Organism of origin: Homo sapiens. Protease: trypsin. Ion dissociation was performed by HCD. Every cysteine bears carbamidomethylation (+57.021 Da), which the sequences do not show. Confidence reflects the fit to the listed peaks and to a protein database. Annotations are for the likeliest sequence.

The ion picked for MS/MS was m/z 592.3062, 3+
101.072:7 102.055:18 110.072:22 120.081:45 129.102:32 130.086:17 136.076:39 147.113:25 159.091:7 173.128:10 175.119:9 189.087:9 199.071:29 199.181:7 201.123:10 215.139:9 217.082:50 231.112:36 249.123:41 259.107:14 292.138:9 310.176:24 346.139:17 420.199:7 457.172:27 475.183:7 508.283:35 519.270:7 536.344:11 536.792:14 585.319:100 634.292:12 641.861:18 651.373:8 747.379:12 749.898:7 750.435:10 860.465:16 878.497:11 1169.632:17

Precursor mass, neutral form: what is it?
By the relation M = (m/z − 1.00728) × 3, M is 1773.897 Da.

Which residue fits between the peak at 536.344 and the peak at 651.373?
The step is 115.029; aspartate (D) has residue mass 115.027 and matches it.

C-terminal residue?
That is lysine (K).

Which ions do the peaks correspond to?
147.113	y1+ +K
310.176	y2+ +Y
536.344	y4+ +IL
651.373	y5+ +D
750.435	y6+ +V
878.497	y7+ +Q
508.283	y8++ +H
536.792	y9++ +G
1169.632	y10+ +P
585.319	y10++
641.861	y11++ +I
749.898	y13++ +SE
129.102	y1-H2O+
130.086	y1-NH3+
259.107	b2-H2O+
346.139	b3-H2O+
475.183	b4-H2O+
102.055	a1+
249.123	a2+
189.087	internal-SE-CO
199.071	internal-SE-H2O
217.082	internal-SE
292.138	internal-PGH
420.199	internal-PGHQ
519.270	internal-PGHQV
634.292	internal-PGHQVD
101.072	imm Q
110.072	imm H
120.081	imm F
136.076	imm Y

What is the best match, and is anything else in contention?
#1 EFSEIPGHQVDILYK - near certain, 99%

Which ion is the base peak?
Peak m/z 585.319 -> y10++: the last 10 residues (PGHQVDILYK), charge 2+.

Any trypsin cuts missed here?
No.